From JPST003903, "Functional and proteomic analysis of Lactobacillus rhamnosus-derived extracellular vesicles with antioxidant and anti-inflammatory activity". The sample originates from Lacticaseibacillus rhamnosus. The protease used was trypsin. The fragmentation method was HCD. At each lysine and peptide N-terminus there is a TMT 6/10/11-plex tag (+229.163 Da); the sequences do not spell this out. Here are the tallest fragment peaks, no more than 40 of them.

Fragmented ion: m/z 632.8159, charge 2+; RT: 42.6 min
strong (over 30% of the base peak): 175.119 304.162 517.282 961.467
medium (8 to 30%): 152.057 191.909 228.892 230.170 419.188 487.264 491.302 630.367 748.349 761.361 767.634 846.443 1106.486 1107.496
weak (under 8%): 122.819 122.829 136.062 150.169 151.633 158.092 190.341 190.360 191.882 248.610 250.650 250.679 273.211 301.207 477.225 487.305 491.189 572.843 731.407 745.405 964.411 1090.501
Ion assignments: 175.119: y1 +R | 304.162: y2 +E | 419.188: y3 +D | 748.349: y6 +LTD | 964.411: y8 +TD | 301.207: b1 +A | 517.282: b3 +TD | 630.367: b4 +L | 731.407: b5 +T | 846.443: b6 +D | 961.467: b7 +D | 1090.501: b8 +E | 158.092: y1-NH3 | 273.211: a1 | 230.170: tag ion
Top candidate: ATDLTDDER
Est. probability: 0.99
Mass error: +2.1 ppm | Explained intensity: 64% | Bonds covered: 7 of 8 | Observed mass: 1263.617 Da